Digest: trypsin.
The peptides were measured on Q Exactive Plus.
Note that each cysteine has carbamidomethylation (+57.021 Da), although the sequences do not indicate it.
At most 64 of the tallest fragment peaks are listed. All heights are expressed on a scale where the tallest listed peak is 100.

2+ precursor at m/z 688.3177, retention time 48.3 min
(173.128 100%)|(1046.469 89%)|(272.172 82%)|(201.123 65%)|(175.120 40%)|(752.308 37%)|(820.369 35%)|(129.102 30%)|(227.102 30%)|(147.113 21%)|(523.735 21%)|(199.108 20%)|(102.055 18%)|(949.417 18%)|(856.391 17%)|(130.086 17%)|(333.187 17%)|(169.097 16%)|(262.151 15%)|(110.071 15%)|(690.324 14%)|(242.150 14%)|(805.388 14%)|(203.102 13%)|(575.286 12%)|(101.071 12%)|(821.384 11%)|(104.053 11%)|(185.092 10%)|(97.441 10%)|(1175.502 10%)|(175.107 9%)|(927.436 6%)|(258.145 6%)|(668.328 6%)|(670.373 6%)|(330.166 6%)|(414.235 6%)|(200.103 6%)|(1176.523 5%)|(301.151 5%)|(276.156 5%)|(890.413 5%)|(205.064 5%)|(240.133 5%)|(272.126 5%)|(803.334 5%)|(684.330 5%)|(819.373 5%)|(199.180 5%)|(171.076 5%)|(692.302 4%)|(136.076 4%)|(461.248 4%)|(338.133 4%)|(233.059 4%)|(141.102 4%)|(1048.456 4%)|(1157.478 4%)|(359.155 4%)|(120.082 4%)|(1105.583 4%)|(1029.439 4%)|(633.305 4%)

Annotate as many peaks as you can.
  175.12 y1
  262.15 y2
  333.19 y3
  461.25 y4
  575.29 y5
  820.37 y7
  949.42 y8
  1046.47 y9
  523.74 y9²⁺
  1175.50 y10
  201.12 b2
  330.17 b3
  803.33 y7-NH3
  1029.44 y9-NH3
  1157.48 y10-H2O
  173.13 a2
  199.11 internal-EP-CO
  200.10 internal-QA
  227.10 internal-EP
  101.07 Q immonium
  102.06 E immonium
  104.05 M immonium

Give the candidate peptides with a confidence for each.
1. SLEPEMNNQASR: confident, 99%

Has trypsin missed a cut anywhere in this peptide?
None.

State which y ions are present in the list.
y1, y2, y3, y4, y5, y7, y8, y9 and y10.

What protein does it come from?
Spectrin beta chain, non-erythrocytic 1 (Sptbn1, Q62261), residues 893 to 904.

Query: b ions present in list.
b2 and b3.